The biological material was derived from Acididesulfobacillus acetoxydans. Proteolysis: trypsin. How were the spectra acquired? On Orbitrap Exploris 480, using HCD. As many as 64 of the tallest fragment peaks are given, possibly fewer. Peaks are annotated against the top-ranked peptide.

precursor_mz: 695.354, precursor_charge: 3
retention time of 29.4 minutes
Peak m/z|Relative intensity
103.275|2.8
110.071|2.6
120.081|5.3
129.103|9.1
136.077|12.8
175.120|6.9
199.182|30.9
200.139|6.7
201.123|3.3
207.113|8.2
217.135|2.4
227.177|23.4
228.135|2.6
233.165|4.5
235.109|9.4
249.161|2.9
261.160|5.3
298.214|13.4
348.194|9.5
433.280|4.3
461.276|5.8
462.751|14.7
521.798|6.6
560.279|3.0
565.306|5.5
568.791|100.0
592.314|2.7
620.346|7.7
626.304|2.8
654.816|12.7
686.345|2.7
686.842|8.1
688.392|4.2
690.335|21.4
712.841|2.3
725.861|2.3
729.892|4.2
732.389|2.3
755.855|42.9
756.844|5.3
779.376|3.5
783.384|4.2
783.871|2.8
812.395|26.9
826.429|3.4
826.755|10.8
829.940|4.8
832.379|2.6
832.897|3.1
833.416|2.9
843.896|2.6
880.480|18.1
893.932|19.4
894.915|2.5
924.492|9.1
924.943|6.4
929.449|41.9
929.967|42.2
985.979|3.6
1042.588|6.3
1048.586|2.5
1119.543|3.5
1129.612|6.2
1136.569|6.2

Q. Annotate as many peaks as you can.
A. 136.077 is imm. Y, 175.120 is y1, 199.182 is a2, 201.123 is internal SL, 207.113 is internal AY-CO, 227.177 is b2, 235.109 is internal AY, 298.214 is b3, 348.194 is internal IAY, 433.280 is a4, 461.276 is b4, 462.751 is y7++, 560.279 is y9-NH3++, 568.791 is y9++, 626.304 is y10++, 654.816 is y11++, 690.335 is y12++, 755.855 is y13++, 812.395 is y14++, 893.932 is y15++, 924.492 is y7, 929.449 is y16++, 1119.543 is y9-NH3, 1136.569 is y9

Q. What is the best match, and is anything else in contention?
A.
1) LIAYLMAGDPDYETSLRR, 0.99

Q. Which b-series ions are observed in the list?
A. b2, b3 and b4.

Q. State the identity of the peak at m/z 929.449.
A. Identity of m/z 929.449: y16++ - the last 16 residues (AYLMAGDPDYETSLRR), charge 2+.

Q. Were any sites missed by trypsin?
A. After R17; 1 in total.

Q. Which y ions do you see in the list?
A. y1, y7, y9, y10, y11, y12, y13, y14, y15 and y16.